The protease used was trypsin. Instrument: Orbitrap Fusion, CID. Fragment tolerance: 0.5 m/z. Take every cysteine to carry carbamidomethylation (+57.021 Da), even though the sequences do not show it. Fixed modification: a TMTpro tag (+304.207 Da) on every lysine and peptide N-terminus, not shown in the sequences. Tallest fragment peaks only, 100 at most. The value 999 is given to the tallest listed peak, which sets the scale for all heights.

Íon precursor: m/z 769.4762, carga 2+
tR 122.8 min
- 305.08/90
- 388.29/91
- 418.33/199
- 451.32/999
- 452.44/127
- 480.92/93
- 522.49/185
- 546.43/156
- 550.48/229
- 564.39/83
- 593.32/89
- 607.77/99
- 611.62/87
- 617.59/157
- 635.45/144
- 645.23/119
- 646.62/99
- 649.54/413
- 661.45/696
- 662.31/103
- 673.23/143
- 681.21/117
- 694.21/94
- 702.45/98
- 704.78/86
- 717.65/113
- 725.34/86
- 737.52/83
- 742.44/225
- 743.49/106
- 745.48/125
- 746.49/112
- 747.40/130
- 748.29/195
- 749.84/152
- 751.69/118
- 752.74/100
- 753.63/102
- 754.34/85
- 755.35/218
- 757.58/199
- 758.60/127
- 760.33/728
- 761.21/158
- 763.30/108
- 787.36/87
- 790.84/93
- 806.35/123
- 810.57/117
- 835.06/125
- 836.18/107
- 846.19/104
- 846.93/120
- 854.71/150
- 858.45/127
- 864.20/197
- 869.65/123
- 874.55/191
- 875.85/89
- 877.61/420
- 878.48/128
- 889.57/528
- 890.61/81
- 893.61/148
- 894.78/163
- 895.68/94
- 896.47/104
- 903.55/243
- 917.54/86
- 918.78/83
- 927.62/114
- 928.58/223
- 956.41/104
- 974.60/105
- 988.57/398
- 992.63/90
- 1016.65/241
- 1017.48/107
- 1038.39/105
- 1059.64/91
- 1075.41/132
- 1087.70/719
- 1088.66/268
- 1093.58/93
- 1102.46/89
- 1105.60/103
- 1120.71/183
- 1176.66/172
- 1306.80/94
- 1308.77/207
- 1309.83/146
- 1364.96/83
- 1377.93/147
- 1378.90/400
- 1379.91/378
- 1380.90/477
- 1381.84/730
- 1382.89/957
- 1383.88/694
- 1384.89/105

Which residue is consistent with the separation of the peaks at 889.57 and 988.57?
The gap amounts to 99.00; the matching residue is valine (V) at residue mass 99.07.

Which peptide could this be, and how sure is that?
* LQDLDVVK 0.95

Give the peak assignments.
m/z 451.32: y1+
m/z 550.48: y2+
m/z 649.54: y3+
m/z 877.61: y5+
m/z 992.63: y6+
m/z 1120.71: y7+
m/z 418.33: b1+
m/z 546.43: b2+
m/z 661.45: b3+
m/z 889.57: b5+
m/z 988.57: b6+
m/z 1087.70: b7+
m/z 974.60: y6-H2O+
m/z 760.33: prec-H2O++
m/z 452.44: y1+ M+1
m/z 662.31: b3+ M+1
m/z 878.48: y5+ M+1
m/z 890.61: b5+ M+1
m/z 1088.66: b7+ M+1

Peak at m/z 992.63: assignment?
Peak m/z 992.63 -> y6+: the last 6 residues (DLDVVK), charge 1+.

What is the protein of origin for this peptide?
E3 ubiquitin-protein ligase HERC2 (HERC2, O95714), residues 654 to 661.